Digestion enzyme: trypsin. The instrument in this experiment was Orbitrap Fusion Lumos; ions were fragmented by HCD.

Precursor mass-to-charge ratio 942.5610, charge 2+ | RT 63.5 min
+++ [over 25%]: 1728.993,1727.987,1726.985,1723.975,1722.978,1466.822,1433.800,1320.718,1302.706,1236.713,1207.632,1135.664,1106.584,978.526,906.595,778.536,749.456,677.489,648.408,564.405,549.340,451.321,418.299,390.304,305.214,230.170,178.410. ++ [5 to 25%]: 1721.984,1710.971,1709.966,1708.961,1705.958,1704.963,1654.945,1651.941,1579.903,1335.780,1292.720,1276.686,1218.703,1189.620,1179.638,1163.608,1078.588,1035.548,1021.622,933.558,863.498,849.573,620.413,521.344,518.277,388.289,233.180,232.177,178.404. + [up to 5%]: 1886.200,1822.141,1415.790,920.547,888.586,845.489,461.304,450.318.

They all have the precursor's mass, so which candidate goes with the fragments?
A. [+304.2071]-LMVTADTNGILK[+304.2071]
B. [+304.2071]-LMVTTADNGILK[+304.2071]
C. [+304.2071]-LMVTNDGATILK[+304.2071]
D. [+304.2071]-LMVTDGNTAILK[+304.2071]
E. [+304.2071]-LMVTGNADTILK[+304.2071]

Option C. b and y ions matched: 14 for A, 14 for B, 22 for C, 16 for D and 16 for E.

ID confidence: 99%
Assigned peaks:
ion	m/z
intact tag	305.214
a1+	390.304
b1+	418.299
y1+	451.321
a2+	521.344
b2+	549.340
y2+	564.405
a3+	620.413
b3+	648.408
y3+	677.489
b4+	749.456
y4+	778.536
b5-H2O+	845.489
y5+	849.573
b5+	863.498
y6-H2O+	888.586
y6+	906.595
prec-H2O++	933.558
b6+	978.526
y7+	1021.622
b7+	1035.548
a8+	1078.588
b8+	1106.584
y8+	1135.664
a9+	1179.638
b9-H2O+	1189.620
b9+	1207.632
y9-H2O+	1218.703
y9+	1236.713
a10+	1292.720
b10-H2O+	1302.706
b10+	1320.718
y10+	1335.780
b11-H2O+	1415.790
b11+	1433.800
y11+	1466.822